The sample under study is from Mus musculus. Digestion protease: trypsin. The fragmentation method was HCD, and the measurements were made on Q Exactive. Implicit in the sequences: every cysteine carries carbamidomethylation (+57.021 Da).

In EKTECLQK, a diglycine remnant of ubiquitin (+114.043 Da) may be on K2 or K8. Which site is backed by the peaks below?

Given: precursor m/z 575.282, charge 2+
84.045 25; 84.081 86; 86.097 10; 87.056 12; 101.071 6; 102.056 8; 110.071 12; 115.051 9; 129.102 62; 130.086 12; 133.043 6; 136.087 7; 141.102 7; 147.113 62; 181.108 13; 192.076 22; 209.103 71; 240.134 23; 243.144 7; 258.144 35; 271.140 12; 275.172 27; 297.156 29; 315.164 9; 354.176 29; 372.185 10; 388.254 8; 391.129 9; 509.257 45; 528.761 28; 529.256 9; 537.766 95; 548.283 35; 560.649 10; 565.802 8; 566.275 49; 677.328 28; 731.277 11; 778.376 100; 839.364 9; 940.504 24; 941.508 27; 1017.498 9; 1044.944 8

K2 carries the modification: EK(gg)TECLQK. Placement on K2 fits y(1) at 147.113, y(4) at 548.283 and y(6) at 778.376; placement on K8 does not.

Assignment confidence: high, 99%
Marked peaks: Imm-E-H2O (84.045), Imm-K-NH3 (84.081), Imm-L/I (86.097), Imm-Q (101.071), a(1) (102.056), y(1)-H2O (129.102), y(1)-NH3 (130.086), Imm-C(cam) (133.043), y(1) (147.113), y(2)-NH3 (258.144), y(2) (275.172), b(2)-H2O (354.176), b(2) (372.185), y(3) (388.254), internal-TEC (391.129), y(4) (548.283), prec-H2O²⁺ (566.275), y(5) (677.328), y(6) (778.376)